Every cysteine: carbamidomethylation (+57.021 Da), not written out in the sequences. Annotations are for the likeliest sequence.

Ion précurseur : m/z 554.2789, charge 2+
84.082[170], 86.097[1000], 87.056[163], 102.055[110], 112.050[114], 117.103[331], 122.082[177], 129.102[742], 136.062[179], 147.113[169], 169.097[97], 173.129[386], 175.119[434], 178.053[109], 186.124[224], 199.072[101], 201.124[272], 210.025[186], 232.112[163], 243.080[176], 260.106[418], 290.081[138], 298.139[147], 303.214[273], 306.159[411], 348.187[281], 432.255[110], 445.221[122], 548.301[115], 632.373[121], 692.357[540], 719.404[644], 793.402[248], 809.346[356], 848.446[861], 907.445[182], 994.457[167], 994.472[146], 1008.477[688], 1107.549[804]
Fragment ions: y1 at 175.119, y2 at 303.214, y3 at 432.255, y5 at 632.373, y6 at 719.404, y7 at 848.446, y8 at 1008.477, b2 at 260.106, a2 at 232.112, precursor at 1107.549, immonium K-NH3 at 84.082, immonium L/I at 86.097, immonium E at 102.055
Peptide: VCESSIEKR
Reliability: 99%
Could also be: none close
PTMs: only the fixed ones | Mass error: +3.8 ppm | Explained intensity: 48% | Cleavages seen: 7 of 8 | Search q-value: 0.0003 | Protein match: Pumilio homology domain family member 6 (PUF6, Q04373) | Protein positions: 286-294 | Organism: Saccharomyces cerevisiae | Order taken from the database: S5-I6

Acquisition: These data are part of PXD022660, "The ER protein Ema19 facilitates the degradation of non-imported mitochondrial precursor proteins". The study's record names Chlamydomonas reinhardtii and Saccharomyces cerevisiae. Conditions of this sample: material: cell lysate; medium: full medium with 2% glucose; extract: GFP-Trap co-immunoprecipitation, on-bead tryptic digest. The proteins had been digested by trypsin. What were the spectra measured on? Q Exactive HF. Charge deconvolution was applied to those fragments whose charge was readable.